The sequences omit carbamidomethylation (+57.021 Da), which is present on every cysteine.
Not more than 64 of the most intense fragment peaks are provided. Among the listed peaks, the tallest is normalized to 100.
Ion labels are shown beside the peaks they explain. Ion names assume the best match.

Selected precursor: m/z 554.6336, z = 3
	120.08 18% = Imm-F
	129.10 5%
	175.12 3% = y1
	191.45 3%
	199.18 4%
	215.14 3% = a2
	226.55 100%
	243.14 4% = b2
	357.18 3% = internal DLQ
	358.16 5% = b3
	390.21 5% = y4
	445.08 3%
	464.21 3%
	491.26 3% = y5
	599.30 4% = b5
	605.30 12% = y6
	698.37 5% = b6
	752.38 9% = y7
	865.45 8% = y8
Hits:
  LEDLQVVLFNTGASR: 0.99
Explained intensity: 41% | Backbone bonds with an ion: 10 of 14 | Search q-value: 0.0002 | Observed mass: 1660.879 Da

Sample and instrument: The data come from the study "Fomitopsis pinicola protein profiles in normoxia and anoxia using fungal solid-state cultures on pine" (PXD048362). The origin of the sample is Fomitopsis pinicola. Cleavage enzyme: trypsin. Analysis was carried out on Orbitrap Exploris 480.